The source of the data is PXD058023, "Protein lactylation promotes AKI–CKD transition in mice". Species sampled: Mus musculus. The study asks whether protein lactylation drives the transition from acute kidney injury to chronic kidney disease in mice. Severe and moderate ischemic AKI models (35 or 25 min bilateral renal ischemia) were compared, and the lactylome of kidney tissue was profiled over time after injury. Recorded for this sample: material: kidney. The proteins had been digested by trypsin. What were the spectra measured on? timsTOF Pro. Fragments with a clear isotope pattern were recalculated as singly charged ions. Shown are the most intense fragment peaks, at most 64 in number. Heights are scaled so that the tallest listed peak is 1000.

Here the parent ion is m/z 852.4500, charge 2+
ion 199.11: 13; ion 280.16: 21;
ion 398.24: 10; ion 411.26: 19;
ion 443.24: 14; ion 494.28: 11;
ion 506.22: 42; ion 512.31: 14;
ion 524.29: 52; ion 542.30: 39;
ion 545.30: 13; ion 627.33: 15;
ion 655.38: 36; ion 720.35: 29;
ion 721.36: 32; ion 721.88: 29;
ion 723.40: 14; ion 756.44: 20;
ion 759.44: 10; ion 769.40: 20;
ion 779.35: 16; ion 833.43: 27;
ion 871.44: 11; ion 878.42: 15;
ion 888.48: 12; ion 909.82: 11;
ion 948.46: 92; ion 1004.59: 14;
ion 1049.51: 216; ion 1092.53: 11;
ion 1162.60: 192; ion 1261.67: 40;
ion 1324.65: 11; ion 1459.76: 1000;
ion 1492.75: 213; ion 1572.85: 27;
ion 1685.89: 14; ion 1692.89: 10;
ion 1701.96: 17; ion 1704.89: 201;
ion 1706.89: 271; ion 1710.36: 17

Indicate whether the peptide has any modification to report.
Yes, it bears hydroxyisobutyrylation on K10.

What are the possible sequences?
MLPTVITDIK[hydroxyisobutyryl]DESR (good, 90%)

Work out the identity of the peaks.
| m/z | ion |
|---|---|
| 506.22 | y(4) |
| 720.35 | y(5) |
| 833.43 | y(6) |
| 948.46 | y(7) |
| 1049.51 | y(8) |
| 1162.60 | y(9) |
| 1261.67 | y(10) |
| 1459.76 | y(12) |
| 1572.85 | y(13) |
| 443.24 | b(4) |
| 542.30 | b(5) |
| 655.38 | b(6) |
| 756.44 | b(7) |
| 871.44 | b(8) |
| 721.88 | b(12)^2 |
| 524.29 | b(5)-H2O |
| 199.11 | internal PT |
| 411.26 | internal LPTV |
| 512.31 | internal PTVIT |
| 627.33 | internal PTVITD |